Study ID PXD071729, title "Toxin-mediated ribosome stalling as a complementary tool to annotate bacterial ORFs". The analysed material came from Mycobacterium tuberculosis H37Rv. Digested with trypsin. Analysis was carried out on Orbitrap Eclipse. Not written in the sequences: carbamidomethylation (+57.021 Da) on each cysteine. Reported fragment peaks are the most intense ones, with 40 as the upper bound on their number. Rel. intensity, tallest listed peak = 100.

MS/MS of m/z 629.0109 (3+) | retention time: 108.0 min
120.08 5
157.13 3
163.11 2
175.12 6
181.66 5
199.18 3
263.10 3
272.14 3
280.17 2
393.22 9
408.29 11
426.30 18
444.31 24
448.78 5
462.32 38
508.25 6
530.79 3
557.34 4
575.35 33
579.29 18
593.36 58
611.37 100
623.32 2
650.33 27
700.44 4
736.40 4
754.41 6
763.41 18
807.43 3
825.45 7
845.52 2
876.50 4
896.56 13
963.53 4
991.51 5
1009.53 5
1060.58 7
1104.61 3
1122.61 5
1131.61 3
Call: AGSTGGPLIAPSILAADFAR
Conf.: 99%
Molecular formula: C84H137N23O26; Precursor error: +0.2 ppm; Cleavages seen: 10 of 19; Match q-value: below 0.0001; Protein match: Ribulose-phosphate 3-epimerase (rpe, P9WI51); Location: 2-21; Species: Mycobacterium tuberculosis; Order taken from the database: A1-I9, F18-A19
Fragment matches: 650.33 y6; 579.29 y5; 763.41 y7; 393.22 y3; 1060.58 y10; 825.45 b10; 175.12 y1; 508.25 y4; 754.41 b9; 1122.61 b13; 991.51 b12-H2O; 1009.53 b12; 120.08 immonium F; 963.53 y9; 736.40 b9-H2O; 876.50 y8; 530.79 y10++; 1131.61 y11; 807.43 b10-H2O; 1104.61 b13-H2O